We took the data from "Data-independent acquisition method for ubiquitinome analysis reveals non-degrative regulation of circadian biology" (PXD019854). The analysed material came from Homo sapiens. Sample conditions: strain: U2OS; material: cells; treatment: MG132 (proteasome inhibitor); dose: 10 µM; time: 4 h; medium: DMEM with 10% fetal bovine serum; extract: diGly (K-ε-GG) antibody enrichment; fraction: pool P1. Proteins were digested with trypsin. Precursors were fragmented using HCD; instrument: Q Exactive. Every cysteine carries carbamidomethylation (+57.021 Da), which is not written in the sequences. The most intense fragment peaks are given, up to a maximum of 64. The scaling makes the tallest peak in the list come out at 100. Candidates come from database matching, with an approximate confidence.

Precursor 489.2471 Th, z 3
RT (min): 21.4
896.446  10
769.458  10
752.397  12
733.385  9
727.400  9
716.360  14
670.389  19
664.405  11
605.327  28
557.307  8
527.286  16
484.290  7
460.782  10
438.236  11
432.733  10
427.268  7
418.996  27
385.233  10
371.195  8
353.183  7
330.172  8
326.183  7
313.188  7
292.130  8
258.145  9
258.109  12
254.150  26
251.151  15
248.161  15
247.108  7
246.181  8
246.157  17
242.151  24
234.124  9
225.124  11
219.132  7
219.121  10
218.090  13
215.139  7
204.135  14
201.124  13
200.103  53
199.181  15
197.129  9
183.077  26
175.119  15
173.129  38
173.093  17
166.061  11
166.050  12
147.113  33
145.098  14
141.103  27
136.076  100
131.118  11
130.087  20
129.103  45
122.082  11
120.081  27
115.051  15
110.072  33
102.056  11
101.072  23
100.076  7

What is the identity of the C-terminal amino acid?
Lysine, written K.

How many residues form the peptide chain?
Residues: 11.

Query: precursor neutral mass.
The m/z less the proton mass (1.00728), all multiplied by 3, is 1464.719 Da.

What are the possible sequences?
AQLQEYQDK[+114.0429]TK
How sure: 99%

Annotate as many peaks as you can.
imm Q (101.072), imm E (102.056), y1-H2O (129.103), y1-NH3 (130.087), imm Y (136.076), y1 (147.113), b2-NH3 (183.077), b2 (200.103), y2 (248.161), b3 (313.188), int(LQE-H2O) (353.183), int(LQE) (371.195), y4 (605.327), y5-NH3 (716.360), y5 (733.385), y6 (896.446)

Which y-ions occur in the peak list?
y1, y2, y4, y5 and y6.